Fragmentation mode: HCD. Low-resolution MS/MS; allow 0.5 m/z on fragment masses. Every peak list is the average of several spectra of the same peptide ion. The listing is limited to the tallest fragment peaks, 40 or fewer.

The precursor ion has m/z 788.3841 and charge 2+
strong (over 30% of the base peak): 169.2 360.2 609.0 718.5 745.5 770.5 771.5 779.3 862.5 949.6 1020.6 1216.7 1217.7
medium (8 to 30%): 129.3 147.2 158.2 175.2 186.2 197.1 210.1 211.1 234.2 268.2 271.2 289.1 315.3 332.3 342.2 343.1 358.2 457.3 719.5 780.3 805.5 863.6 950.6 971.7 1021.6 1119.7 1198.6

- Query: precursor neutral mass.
  Evaluating 2 × (m/z − 1.00728) gives 1574.754 Da.

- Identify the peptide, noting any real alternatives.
  SSNAPVASGSPSNSVSK (prob. 99%)

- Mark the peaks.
  m/z 1216.7: y13
m/z 1020.6: y11
m/z 949.6: y10
m/z 1217.7: y13 isotope
m/z 718.5: y7
m/z 771.5: b9
m/z 862.5: y9
m/z 360.2: b4
m/z 609.0: y13++
m/z 779.3: precursor-H2O++
m/z 289.1: b3
m/z 950.6: y10 isotope
m/z 175.2: b2
m/z 1021.6: y11 isotope
m/z 1119.7: y12
m/z 271.2: b3-H2O
m/z 805.5: y8
m/z 332.3: a4
m/z 158.2: b2-NH3
m/z 863.6: y9 isotope
m/z 1198.6: y13-H2O
m/z 719.5: y7 isotope
m/z 457.3: b5
m/z 343.1: b4-NH3
m/z 234.2: y2
m/z 147.2: y1 or a2
m/z 315.3: y3-H2O
m/z 342.2: b4-H2O

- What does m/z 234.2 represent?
  m/z 234.2 = y2; the last 2 residues (SK), charge 1+.